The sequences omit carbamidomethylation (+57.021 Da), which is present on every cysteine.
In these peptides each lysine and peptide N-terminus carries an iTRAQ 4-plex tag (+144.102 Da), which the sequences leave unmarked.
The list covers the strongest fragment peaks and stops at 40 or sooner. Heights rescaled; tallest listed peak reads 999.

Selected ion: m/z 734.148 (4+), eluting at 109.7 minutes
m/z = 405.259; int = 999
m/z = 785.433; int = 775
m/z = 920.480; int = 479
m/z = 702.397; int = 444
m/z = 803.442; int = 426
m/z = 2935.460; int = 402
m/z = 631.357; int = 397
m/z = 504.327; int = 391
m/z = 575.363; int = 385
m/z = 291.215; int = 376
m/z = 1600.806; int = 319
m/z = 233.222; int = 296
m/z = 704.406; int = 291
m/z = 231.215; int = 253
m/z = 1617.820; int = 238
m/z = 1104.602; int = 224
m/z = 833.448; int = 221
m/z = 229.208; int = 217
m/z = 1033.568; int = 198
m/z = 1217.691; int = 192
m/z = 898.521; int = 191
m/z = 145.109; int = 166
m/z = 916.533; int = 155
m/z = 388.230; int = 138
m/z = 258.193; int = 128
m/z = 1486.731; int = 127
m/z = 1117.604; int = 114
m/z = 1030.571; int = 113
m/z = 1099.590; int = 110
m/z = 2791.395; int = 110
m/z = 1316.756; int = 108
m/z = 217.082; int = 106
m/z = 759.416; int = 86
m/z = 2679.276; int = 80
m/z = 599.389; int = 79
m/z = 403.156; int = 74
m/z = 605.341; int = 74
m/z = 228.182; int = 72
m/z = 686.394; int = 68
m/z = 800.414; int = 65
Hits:
1) LFPEATLNSEGSNIVLALSEEAVNK | 0.99
Modified residues: only the fixed ones; Chemical formula: C124[13C]6H213N31[15N]2O43; Calculated mass: 2932.5637 Da; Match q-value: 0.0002; Source protein: Protein translocase subunit SecD (secD, A0AAX2TQ52); Residues: 196-220; Measured neutral mass: 2932.563 Da; Order not shown by the fragments: P3-E4, E10-I14, V23-N24
Assigned peaks: 145.109 whole tag, 217.082 int SE, 258.193 b_1, 291.215 y_1, 388.230 y_2-NH3, 405.259 b_2, 504.327 y_3, 575.363 y_4, 631.357 b_4, 686.394 y_5-H2O, 702.397 b_5, 704.406 y_5, 785.433 b_6-H2O, 803.442 b_6, 833.448 y_6, 898.521 b_7-H2O, 916.533 b_7, 920.480 y_7, 1030.571 b_8, 1033.568 y_8, 1099.590 b_9-H2O, 1104.602 y_9, 1117.604 b_9, 1217.691 y_10, 1316.756 y_11, 1486.731 b_13-H2O, 1600.806 b_14-NH3, 1617.820 b_14

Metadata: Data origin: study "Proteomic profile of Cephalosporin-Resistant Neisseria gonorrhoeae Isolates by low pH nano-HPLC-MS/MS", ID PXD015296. Derived from Neisseria gonorrhoeae. Recorded for this sample: material: cells; medium: GC agar; time: 20 h growth; extract: whole-cell lysate, tryptic peptides; itraq channels: reference strain ATCC 49226 (114) and three cephalosporin-resistant clinical isolates (115, 116, 117). Cleavage enzyme: trypsin. MS used: Q Exactive.